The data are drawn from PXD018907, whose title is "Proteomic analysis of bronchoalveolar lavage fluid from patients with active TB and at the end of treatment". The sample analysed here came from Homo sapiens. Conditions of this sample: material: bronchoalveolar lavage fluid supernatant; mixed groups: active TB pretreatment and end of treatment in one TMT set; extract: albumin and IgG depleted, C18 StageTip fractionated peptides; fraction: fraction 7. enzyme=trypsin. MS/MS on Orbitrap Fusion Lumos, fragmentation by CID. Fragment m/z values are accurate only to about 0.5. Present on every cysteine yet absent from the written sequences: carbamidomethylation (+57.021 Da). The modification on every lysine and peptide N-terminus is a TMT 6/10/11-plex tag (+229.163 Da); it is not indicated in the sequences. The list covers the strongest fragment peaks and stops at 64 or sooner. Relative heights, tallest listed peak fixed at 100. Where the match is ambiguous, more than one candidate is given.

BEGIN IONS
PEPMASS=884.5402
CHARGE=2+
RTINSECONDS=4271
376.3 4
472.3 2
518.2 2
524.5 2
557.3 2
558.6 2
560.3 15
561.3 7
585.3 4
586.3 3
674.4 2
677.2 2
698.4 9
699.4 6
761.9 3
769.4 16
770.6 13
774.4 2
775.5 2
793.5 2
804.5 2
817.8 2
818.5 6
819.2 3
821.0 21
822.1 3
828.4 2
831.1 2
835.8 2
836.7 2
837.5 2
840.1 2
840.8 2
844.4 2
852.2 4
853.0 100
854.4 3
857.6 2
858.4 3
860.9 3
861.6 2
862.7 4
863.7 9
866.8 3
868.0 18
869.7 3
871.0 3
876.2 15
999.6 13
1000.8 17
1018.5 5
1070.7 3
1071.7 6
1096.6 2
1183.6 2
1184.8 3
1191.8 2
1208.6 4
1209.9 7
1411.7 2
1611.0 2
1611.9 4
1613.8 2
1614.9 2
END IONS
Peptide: QNLLAPQTLPSK 99%
PTMs: only the fixed ones
Chemical formula: C74[13C]8H140N18[15N]2O22
Theoretical neutral mass: 1767.0660 Da
Error: -0.1 ppm
Explained intensity: 25%
Bond coverage: 7 of 11
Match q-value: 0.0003
Precursor neutral mass: 1767.066 Da
Explained peaks: 376.3 is y1; 472.3 is b2; 557.3 is a3; 560.3 is y3; 561.3 is y3 iso1; 585.3 is b3; 698.4 is b4; 769.4 is b5; 774.4 is y5; 876.2 is prec-NH3 2+; 999.6 is y7; 1070.7 is y8; 1191.8 is b9-NH3; 1208.6 is b9